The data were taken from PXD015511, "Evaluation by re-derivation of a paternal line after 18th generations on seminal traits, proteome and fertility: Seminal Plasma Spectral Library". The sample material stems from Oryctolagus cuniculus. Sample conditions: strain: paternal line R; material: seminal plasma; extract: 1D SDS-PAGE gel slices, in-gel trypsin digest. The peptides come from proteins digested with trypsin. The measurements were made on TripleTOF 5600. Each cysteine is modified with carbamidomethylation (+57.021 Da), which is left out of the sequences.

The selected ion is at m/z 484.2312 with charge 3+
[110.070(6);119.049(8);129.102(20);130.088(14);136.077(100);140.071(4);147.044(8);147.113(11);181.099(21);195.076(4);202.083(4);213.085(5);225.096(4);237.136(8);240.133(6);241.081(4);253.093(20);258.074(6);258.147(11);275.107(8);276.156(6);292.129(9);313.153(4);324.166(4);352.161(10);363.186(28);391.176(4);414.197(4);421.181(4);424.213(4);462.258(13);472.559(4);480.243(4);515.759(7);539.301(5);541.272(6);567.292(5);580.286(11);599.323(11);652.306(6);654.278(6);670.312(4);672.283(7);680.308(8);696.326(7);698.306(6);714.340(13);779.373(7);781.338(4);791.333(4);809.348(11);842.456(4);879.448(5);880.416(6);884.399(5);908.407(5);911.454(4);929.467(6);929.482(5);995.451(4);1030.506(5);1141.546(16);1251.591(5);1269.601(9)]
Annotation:
y1 +K	147.113
y2 +E	276.156
y3 +S	363.186
y4 +V	462.258
y5 +H	599.323
y6 +D	714.340
y8 +SK	929.467
y9 +T	1030.506
y9^2	515.759
y10^2 +E	580.286
b2 +YQ	292.129
y1-H2O	129.102
y1-NH3	130.088
y2-H2O	258.147
y6-H2O	696.326
y8-H2O	911.454
y10-H2O	1141.546
y11-H2O	1269.601
b2-NH3	275.107
DH-CO internal	225.096
HV internal	237.136
DH internal	253.093
HVS internal	324.166
DHV internal	352.161
immonium H	110.070
immonium Y	136.077
Leading candidate: YQETSKDHVSEK, confident
PTMs: none
Molecular formula: C61H95N17O24
Precursor mass error: -1.3 ppm
Intensity explained: 62%
Cleavages seen: 9 of 11
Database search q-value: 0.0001
From protein: Uncharacterized protein (U3KPB9)
Location: 591-602
Protein's organism: Oryctolagus cuniculus